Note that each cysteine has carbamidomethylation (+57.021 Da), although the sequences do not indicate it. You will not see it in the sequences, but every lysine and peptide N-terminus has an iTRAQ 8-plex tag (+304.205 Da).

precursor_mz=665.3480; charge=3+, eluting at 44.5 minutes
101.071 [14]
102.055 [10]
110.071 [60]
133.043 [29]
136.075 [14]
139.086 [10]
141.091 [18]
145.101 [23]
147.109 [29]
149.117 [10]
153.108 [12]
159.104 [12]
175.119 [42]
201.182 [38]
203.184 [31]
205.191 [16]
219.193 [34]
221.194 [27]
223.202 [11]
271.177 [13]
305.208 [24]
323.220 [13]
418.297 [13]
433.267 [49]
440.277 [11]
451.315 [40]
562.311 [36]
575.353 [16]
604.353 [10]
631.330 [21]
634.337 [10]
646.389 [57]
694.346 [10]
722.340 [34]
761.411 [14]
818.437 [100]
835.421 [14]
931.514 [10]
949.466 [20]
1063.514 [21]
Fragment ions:
- 175.119: y1 +R
- 575.353: y5
- 646.389: y6 +A
- 761.411: y7 +D
- 818.437: y8 +G
- 931.514: y9 +I
- 433.267: b1 +Q
- 562.311: b2 +E
- 722.340: b3 +C
- 835.421: b4 +L
- 949.466: b5 +N
- 1063.514: b6 +N
- 271.177: y2-NH3
- 694.346: a3
- 101.071: immonium Q
- 102.055: immonium E
- 133.043: immonium C(cam)
- 305.208: whole tag
Proposed peptides:
#1 QECLNNIGDASSLIR (secure)
Monoisotopic mass: 1993.0205 Da
Error: +0.8 ppm
Matched intensity: 53%
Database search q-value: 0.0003
Order taken from the database: S11-I14

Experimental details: Organism of origin: Capra hircus. Digest: trypsin. Instrument = Q Exactive HF.